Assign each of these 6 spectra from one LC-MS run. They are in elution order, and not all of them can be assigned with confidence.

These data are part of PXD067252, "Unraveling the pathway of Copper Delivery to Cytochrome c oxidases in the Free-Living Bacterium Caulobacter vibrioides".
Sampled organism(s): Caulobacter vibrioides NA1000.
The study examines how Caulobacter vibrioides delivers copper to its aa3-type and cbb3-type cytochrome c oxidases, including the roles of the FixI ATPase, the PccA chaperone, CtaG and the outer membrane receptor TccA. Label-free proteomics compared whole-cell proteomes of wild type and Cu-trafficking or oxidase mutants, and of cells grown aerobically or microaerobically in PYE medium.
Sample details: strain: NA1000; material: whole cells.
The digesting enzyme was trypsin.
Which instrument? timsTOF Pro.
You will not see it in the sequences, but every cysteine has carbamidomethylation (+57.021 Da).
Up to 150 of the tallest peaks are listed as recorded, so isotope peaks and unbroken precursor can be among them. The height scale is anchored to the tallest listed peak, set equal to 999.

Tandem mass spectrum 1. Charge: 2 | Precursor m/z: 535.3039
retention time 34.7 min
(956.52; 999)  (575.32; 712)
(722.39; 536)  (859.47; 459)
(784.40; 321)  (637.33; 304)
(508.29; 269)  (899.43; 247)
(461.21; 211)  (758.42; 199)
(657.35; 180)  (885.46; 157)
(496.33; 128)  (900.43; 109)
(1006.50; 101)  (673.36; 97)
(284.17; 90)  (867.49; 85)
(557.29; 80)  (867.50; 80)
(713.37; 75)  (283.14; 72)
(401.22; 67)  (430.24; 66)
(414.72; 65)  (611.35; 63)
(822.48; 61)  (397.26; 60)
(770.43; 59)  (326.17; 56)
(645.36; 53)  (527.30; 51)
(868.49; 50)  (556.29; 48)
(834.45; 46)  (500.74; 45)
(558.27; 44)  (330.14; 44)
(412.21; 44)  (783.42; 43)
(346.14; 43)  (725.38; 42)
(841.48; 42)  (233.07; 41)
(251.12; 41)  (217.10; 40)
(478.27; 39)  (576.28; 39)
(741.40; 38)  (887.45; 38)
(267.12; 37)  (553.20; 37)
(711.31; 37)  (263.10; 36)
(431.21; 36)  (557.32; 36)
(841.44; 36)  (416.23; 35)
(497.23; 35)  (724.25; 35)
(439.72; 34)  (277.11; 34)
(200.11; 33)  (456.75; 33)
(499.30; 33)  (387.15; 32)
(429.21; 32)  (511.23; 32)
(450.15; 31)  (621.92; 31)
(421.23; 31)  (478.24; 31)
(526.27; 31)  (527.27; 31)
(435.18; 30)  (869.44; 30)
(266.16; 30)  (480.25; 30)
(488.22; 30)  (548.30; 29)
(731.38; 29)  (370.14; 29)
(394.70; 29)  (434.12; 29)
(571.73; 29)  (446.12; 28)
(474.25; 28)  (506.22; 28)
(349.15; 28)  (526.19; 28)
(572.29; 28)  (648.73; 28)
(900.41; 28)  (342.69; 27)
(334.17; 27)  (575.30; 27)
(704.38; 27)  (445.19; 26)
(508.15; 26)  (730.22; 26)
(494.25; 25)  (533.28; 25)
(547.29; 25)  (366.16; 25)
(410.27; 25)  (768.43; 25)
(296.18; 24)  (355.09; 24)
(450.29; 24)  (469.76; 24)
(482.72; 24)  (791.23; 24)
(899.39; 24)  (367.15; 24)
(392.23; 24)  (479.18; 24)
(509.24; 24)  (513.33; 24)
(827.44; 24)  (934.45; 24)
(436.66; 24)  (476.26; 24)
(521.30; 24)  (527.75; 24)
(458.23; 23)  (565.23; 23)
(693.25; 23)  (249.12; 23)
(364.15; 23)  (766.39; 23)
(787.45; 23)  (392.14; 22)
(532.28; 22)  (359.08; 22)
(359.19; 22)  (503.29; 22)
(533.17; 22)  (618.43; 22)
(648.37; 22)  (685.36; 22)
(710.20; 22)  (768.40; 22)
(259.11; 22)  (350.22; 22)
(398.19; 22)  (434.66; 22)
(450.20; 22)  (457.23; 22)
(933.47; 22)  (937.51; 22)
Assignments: y_2 +HK 284.17, y_3 +L 397.26, y_4 +V 496.33, y_5 +D 611.35, y_6 +F 758.42, y_7 +T 859.47, y_7(2+) 430.24, y_8 +P 956.52, b_6 673.36, y_6-NH3 741.40, y_7-H2O(2+) 421.23, y_8-H2O(2+) 469.76, b_7-H2O 768.43, a_6 645.36, internal TFD 364.15, internal PTFD 461.21
Possible peptides:
1. IPTFDVLHK 99%
Explained intensity: 27% | Protein match: VWA domain-containing protein (CCNA_02155, A0A0H3C952) | Measured neutral mass: 1068.593 Da
Likely co-fragmented peptide: GGAYFPMTVK (2+), giving b_4 349.15, y_4 478.27, y_5 575.32, y_6 722.39, y_7 885.46

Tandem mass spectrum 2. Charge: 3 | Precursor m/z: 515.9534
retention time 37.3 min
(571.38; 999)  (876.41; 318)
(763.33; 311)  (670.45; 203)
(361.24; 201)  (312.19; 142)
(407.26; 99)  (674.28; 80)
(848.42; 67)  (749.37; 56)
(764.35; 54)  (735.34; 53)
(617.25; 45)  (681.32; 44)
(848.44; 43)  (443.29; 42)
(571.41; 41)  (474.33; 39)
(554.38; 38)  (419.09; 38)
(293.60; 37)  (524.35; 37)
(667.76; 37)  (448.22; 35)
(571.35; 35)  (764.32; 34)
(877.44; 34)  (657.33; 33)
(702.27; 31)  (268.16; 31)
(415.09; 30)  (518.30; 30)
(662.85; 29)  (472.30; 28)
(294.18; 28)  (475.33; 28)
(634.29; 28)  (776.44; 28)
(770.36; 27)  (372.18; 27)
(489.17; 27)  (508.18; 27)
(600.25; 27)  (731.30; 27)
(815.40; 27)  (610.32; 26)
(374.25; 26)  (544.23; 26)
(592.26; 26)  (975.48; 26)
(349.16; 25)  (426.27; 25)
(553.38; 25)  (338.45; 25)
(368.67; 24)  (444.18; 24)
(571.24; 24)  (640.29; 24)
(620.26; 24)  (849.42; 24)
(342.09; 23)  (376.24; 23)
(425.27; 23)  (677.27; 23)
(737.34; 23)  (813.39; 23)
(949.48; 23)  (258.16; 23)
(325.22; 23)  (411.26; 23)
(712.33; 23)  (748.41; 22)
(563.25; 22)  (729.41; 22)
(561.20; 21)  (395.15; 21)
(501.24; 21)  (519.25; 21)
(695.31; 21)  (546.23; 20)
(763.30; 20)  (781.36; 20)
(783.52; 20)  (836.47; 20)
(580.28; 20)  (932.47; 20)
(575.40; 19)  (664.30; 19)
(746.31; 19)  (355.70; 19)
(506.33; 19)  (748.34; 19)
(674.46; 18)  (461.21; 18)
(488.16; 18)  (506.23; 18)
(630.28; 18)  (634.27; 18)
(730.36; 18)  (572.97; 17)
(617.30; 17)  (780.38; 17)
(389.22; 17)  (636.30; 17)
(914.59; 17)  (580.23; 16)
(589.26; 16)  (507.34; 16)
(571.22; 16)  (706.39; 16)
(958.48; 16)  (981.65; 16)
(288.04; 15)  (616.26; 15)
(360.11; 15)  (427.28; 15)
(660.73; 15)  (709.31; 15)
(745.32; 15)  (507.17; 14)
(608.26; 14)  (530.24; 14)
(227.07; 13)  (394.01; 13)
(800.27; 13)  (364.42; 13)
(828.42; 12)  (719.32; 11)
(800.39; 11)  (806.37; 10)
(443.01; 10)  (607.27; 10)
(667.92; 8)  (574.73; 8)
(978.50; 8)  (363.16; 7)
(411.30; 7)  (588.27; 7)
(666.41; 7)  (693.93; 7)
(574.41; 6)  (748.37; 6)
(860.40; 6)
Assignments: y_3 +TIK 361.24, y_4 +I 474.33, y_5 +P 571.38, y_6 +V 670.45, y_7 +I 783.52, b_5 519.25, b_6 +D 634.29, b_7 +E 763.33, b_8 +I 876.41, b_9 +V 975.48, y_5-H2O 553.38, b_5-H2O 501.24, b_6-NH3 617.25, b_7-H2O 745.32, b_7-NH3 746.31, internal PIT-H2O 294.18, internal PIT 312.19, internal PITI 425.27, internal GKFD 448.22, internal FDDE 507.17
Possible peptides:
1. AGKFDDEIVPITIK 99%
Explained intensity: 47% | Protein match: Acetyl-CoA acetyltransferase (CCNA_00544, A0A0H3C5Q0) | Measured neutral mass: 1544.838 Da

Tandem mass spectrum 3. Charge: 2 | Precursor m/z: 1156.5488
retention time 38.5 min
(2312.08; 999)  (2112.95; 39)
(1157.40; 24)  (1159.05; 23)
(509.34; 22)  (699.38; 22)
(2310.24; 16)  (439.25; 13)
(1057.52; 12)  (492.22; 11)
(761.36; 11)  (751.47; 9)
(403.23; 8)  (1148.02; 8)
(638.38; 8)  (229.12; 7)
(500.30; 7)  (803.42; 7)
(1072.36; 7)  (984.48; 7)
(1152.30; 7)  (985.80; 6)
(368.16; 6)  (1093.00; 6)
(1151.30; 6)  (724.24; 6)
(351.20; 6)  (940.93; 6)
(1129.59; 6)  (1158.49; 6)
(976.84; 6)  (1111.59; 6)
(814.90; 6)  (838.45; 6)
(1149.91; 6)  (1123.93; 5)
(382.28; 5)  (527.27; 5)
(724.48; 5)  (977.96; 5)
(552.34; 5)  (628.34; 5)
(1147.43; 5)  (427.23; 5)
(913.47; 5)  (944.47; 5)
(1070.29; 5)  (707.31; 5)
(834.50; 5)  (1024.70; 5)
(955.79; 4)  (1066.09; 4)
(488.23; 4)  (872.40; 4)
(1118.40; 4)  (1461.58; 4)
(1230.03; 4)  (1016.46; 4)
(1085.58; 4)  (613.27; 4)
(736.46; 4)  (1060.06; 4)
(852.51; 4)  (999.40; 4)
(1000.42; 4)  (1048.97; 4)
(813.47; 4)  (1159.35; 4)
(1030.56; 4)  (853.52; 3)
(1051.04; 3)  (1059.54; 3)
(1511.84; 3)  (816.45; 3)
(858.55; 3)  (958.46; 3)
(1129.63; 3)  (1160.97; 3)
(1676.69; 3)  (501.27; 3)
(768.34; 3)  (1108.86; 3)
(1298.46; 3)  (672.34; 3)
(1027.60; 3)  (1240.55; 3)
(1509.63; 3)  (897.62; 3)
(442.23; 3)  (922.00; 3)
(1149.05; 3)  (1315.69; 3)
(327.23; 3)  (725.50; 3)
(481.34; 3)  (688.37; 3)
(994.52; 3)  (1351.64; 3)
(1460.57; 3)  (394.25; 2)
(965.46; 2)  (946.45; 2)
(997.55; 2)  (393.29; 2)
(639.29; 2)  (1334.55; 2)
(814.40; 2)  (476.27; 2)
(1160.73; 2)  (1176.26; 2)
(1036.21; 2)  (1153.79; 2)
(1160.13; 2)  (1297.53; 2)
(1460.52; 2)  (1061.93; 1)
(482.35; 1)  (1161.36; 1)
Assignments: y_11 1297.53, y_12 +Y 1460.57, y_18 2112.95, b_5 509.34, b_6 +E 638.38, b_7 +L 751.47, b_8 +T 852.51, b_10 +YN 1129.63, b_11 +W 1315.69, y_5-NH3 492.22, b_8-H2O 834.50, p-NH3(2+) 1148.02, p 2312.08, b_8 13C 853.52, y_12 13C 1461.58
Possible peptides:
1. KAPLVELTYNWDDEEYGGGR 60%
2. another sequence or form 40%
Measured neutral mass: 2311.083 Da

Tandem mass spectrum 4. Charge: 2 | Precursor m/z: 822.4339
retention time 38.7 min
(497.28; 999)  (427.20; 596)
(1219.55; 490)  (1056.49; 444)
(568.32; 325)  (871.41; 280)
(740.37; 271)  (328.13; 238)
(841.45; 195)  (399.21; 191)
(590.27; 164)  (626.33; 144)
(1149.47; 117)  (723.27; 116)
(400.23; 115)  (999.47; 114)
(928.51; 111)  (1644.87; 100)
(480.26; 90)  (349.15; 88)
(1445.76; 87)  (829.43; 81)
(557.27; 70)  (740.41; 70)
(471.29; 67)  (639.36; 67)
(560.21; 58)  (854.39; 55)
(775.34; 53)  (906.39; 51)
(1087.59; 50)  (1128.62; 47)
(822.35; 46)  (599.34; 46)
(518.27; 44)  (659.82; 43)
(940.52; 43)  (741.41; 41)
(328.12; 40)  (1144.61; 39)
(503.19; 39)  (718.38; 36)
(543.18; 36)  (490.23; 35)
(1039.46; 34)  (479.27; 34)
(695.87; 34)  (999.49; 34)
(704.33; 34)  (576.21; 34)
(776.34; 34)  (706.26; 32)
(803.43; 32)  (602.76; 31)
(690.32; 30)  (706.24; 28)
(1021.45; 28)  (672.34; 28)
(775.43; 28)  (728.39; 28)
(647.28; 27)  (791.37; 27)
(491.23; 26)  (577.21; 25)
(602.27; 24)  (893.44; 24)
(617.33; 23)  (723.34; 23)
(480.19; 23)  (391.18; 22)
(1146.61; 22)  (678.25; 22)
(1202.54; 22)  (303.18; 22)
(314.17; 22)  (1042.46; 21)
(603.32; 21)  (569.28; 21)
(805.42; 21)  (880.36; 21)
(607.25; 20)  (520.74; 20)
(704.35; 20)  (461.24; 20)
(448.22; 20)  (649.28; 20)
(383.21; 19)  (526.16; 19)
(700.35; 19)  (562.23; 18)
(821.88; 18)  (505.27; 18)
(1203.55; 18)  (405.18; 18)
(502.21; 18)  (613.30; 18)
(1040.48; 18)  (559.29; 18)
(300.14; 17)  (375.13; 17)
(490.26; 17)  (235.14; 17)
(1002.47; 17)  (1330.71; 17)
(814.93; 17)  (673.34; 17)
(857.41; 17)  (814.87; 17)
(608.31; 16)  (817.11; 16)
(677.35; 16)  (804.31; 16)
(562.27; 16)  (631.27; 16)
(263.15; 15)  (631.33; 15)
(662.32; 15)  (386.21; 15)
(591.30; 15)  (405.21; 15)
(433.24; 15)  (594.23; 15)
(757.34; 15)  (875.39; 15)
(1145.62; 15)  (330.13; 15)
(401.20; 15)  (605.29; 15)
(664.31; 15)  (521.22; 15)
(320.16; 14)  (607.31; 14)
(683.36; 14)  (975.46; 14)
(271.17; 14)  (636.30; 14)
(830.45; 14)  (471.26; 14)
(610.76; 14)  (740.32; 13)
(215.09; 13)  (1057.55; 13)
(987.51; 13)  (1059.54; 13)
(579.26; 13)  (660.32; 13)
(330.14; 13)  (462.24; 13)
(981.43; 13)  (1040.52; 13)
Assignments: y_2 +QR 303.18, y_4 +PA 471.26, y_5 +P 568.32, y_6 +A 639.36, y_7 +T 740.41, y_8 +T 841.45, y_9 +V 940.52, y_10 +F 1087.59, y_11 +G 1144.61, b_3 +LAE 314.17, b_5 +WG 557.27, b_6 +F 704.33, y_7 13C 741.41, y_11 13C 1145.62
Possible peptides:
1. LAEWGFVTTAPPAQR 90%
Explained intensity: 12% | Protein match: DNA ligase (ligA, B8H5Y7) | Measured neutral mass: 1642.853 Da

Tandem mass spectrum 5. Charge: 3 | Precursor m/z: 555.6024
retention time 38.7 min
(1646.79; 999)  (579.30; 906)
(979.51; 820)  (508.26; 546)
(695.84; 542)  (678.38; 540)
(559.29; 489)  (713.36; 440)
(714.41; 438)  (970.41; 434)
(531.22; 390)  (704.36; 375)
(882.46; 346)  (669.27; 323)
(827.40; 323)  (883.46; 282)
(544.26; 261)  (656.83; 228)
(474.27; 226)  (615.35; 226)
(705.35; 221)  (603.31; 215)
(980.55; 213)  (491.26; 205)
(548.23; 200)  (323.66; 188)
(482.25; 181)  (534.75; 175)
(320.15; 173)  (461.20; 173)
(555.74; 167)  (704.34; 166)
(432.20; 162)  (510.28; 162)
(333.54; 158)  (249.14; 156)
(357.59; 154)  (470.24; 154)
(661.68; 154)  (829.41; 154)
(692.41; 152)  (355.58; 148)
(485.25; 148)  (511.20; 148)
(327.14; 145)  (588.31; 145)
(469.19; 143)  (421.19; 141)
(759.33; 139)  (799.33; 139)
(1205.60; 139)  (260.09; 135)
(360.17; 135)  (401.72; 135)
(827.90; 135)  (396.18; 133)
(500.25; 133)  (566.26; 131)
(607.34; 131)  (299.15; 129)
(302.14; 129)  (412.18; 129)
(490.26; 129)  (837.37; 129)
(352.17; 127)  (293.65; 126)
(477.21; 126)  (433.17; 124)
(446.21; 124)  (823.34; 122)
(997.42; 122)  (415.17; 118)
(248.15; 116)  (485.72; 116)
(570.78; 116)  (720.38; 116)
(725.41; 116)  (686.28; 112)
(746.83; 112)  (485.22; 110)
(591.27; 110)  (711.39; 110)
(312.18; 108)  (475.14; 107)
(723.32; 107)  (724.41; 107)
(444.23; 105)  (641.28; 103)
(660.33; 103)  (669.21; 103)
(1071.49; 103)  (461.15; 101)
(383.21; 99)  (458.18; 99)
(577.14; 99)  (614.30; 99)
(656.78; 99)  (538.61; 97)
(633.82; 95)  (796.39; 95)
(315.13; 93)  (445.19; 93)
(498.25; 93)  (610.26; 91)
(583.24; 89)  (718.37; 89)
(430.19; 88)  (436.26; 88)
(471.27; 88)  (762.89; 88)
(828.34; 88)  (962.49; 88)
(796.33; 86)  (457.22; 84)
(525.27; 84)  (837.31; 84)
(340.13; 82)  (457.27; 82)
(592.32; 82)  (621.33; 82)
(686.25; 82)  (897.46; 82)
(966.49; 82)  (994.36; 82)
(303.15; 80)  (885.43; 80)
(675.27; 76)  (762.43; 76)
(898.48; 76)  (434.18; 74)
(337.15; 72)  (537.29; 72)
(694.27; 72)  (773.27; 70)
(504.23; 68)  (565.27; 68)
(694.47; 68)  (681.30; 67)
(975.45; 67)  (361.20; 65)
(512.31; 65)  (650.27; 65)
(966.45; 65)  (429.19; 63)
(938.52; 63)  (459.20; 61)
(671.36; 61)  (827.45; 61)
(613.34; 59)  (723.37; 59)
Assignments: y_2 +WR 361.20, y_3 +F 508.26, y_4 +A 579.30, y_5 +V 678.38, y_7 +GF 882.46, y_8 +P 979.51, y_8(2+) 490.26, y_12(2+) 704.36, b_3 +QEG 315.13, b_6 +YAH 686.28, y_8-NH3 962.49, y_12-NH3(2+) 695.84, b_5-H2O 531.22, b_6-NH3 669.27, b_8-NH3 823.34, b_8-NH3(2+) 412.18, b_9-NH3 970.41, b_9-H2O(2+) 485.22, b_10-H2O(2+) 534.75, b_9-H2O(2+) 13C 485.72, y_7 13C 883.46
Possible peptides:
1. QEGYAHPGFVAFWR 99%
Explained intensity: 28% | Protein match: Tetratricopeptide repeat family protein (CCNA_01479, A0A0H3C7F9) | Measured neutral mass: 1663.785 Da

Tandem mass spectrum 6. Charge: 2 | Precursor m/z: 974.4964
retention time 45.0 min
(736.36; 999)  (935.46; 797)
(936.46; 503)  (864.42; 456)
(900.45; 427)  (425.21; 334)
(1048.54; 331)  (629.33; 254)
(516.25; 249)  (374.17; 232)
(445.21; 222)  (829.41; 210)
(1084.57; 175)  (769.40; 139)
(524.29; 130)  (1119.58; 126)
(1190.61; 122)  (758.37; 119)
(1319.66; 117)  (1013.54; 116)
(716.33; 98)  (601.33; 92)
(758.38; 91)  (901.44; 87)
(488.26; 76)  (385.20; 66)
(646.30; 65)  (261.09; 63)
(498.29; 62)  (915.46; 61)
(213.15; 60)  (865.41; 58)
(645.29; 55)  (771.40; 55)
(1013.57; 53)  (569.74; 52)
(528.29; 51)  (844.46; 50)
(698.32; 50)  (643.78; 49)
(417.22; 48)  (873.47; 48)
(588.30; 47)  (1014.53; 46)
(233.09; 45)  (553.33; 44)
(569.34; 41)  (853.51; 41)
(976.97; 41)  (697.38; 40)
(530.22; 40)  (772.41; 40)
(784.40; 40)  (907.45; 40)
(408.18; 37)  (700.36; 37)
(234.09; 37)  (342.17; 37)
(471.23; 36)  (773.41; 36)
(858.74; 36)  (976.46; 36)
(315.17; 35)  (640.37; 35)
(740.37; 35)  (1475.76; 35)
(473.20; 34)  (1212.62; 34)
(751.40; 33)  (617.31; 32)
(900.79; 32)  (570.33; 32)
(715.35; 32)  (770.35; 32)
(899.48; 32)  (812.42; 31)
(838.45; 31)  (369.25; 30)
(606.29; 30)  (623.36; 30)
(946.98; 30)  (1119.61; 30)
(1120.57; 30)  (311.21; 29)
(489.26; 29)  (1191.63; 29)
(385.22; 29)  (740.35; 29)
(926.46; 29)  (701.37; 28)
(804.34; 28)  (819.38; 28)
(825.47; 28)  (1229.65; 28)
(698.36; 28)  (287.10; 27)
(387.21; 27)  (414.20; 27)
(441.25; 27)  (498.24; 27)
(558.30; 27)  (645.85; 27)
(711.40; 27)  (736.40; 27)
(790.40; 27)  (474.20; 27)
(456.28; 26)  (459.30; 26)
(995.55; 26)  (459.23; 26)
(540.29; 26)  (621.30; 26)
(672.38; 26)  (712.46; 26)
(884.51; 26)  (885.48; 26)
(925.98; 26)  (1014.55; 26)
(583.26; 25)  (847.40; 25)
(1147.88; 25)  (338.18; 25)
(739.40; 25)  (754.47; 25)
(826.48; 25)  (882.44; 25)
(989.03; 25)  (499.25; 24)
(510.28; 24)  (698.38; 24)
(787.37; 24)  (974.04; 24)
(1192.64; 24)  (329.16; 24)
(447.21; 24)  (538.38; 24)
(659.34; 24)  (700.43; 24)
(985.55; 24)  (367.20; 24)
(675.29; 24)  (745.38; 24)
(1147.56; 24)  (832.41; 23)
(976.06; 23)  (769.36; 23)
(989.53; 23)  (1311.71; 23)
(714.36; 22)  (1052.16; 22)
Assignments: y_2 +YR 338.18, y_3 +S 425.21, y_4 +V 524.29, y_6 +PD 736.36, y_7 +Q 864.42, y_8 +A 935.46, y_9 +L 1048.54, y_10 +A 1119.58, y_11 +A 1190.61, y_12 +E 1319.66, y_16(2+) 844.46, b_2 +ME 261.09, b_3 +L 374.17, b_4 +A 445.21, b_5 +A 516.25, b_6 +L 629.33, b_7 +E 758.38, b_8 +A 829.41, b_9 +A 900.45, b_10 +L 1013.54, b_11 +A 1084.57, b_12 +Q 1212.62, y_3-NH3 408.18, y_5-H2O 621.30, y_7-NH3 847.40, b_5-H2O 498.24, b_7-H2O 740.37, b_9-H2O 882.44, a_4 417.22, a_5 488.26, a_6 601.33, internal LAAL 369.25, a_5 13C 489.26, y_8 13C 936.46, b_10 13C 1014.53, y_10 13C 1120.57
Possible peptides:
1. MELAALEAALAQPDVSYR 99%
Explained intensity: 62% | Protein match: Low-specificity L-threonine aldolase (CCNA_03190, A0A0H3CBP0) | Measured neutral mass: 1946.978 Da